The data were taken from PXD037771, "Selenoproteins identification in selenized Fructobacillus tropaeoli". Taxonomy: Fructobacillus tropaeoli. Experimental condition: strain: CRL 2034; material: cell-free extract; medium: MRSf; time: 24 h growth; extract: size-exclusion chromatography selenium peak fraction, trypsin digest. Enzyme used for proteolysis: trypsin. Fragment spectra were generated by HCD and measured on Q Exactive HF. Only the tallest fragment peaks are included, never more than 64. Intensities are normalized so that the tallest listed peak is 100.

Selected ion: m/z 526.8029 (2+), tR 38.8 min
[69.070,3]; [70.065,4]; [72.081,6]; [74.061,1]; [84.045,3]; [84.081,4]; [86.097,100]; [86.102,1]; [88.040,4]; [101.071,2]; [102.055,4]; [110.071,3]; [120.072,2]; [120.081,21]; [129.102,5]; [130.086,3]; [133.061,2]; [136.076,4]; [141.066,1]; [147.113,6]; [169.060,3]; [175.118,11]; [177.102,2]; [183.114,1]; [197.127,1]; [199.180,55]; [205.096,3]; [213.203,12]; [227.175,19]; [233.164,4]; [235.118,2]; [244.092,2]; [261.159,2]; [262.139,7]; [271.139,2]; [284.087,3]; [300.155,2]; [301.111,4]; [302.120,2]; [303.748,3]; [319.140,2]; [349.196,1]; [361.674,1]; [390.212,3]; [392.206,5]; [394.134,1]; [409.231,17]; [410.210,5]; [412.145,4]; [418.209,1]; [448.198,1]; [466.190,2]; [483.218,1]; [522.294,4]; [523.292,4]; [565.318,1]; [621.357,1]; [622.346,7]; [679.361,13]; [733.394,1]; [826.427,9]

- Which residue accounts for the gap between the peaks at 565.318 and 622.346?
  It works out to 57.028, which fits glycine (G) (residue mass 57.021).

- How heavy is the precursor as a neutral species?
  Taking the proton mass 1.00728 off the m/z and then multiplying by 2 gives 1051.591 Da.

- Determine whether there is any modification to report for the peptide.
  No.

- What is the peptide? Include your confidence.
  IIFGGGVPHR - 0.99

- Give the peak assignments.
  175.118 y1 | 409.231 y3 | 565.318 y5 | 622.346 y6 | 679.361 y7 | 826.427 y8 | 227.175 b2 | 392.206 y3-17 | 199.180 a2 | 177.102 internal FG-28 | 197.127 internal VP | 205.096 internal FG | 233.164 internal IF-28 | 235.118 internal PH | 261.159 internal IF | 271.139 internal GGGV | 319.140 internal FGGG | 70.065 imm(P) | 72.081 imm(V) | 86.097 imm(L/I) | 110.071 imm(H) | 120.081 imm(F)

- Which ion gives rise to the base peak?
  The ion observed at m/z 86.097 is imm(L/I). It represents the immonium ion of leucine or isoleucine.

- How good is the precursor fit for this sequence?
  Error -1.4 ppm vs. calculated m/z 526.8036.

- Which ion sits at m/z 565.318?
  m/z 565.318 is labelled y5, which refers to the last 5 residues (GVPHR), charge 1+.

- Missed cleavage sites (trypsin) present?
  Missed sites: 0.